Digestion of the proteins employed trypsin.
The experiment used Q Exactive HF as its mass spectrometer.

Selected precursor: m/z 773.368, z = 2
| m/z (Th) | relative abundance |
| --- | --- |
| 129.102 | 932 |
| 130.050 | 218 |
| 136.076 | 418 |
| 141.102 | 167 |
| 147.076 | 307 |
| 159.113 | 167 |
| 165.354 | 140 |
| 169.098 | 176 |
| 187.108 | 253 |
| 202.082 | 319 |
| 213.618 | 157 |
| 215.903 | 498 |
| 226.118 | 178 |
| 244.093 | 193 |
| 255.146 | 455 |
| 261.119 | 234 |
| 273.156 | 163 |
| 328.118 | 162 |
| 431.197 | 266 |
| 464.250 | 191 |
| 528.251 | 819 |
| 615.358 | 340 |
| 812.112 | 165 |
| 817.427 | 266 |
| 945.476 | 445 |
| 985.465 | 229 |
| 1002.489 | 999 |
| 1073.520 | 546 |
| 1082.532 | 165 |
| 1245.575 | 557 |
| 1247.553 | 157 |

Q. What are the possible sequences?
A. GGSVGDAGGASDRVVNQ
Estimated confidence: 0.99

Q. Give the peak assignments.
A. y1 = 147.076; y2 = 261.119; y5 = 615.358; y7 = 817.427; y9 = 945.476; y10 = 1002.489; y11 = 1073.520; y13 = 1245.575; b3 = 202.082; y1-NH3 = 130.050; y2-NH3 = 244.093; y10-NH3 = 985.465; internal-SV-CO = 159.113; internal-SV-H2O = 169.098; internal-SV = 187.108

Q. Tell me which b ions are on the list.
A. b3.

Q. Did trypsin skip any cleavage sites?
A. Yes, 1: after R13.

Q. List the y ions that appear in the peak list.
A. y1, y2, y5, y7, y9, y10, y11 and y13.

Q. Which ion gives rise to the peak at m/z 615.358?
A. m/z: 615.358 | Ion: y5 | Description: the last 5 residues (RVVNQ), charge 1+